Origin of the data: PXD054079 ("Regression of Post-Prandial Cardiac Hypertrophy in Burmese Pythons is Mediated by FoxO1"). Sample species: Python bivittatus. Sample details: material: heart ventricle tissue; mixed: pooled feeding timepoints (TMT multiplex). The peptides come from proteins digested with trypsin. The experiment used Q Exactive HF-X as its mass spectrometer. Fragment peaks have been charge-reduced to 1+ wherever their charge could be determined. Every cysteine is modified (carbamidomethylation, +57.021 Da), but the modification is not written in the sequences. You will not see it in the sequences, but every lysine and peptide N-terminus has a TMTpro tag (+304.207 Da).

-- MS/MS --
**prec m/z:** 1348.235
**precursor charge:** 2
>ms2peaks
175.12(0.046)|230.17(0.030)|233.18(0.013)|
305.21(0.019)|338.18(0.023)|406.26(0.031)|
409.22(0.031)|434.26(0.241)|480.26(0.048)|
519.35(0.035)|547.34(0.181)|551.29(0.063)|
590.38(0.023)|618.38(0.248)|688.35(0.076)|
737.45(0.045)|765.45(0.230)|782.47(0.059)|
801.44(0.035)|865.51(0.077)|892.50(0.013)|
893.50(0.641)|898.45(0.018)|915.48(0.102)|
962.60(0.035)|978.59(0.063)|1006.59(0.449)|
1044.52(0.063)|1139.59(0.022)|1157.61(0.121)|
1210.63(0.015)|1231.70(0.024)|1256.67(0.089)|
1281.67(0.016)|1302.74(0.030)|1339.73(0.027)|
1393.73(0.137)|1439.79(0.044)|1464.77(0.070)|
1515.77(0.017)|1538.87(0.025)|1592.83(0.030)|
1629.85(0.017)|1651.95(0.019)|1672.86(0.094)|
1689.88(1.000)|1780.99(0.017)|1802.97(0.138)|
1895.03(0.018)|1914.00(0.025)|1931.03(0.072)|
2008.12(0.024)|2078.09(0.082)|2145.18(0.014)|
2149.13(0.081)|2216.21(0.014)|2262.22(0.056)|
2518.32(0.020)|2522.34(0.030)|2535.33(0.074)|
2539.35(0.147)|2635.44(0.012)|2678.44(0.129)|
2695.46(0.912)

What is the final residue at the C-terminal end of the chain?
The residue is arginine (R).

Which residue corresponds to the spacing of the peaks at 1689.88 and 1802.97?
Spacing 113.09 -> leucine or isoleucine (L/I), residue mass 113.08.

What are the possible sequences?
EIAFQIPQAHVLENLHAAAYR, 0.99

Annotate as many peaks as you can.
y1 175.12
y2 338.18
y3 409.22
y4 480.26
y5 551.29
y6 688.35
y7 801.44
y8 915.48
y9 1044.52
y10 1157.61
y11 1256.67
y12 1393.73
y13 1464.77
y14 1592.83
y15 1689.88
y16 1802.97
y17 1931.03
y18 2078.09
y19 2149.13
y20 2262.22
b1 434.26
b2 547.34
b3 618.38
b4 765.45
b5 893.50
b6 1006.59
b8 1231.70
b9 1302.74
b10 1439.79
b11 1538.87
b12 1651.95
b13 1780.99
b14 1895.03
b15 2008.12
b16 2145.18
b17 2216.21
y8-NH3 898.45
y10-H2O 1139.59
y15-NH3 1672.86
y17-NH3 1914.00
a1 406.26
a2 519.35
a3 590.38
a4 737.45
a5 865.51
a6 978.59
p-NH3(2+) 1339.73
p 2695.46
whole tag 305.21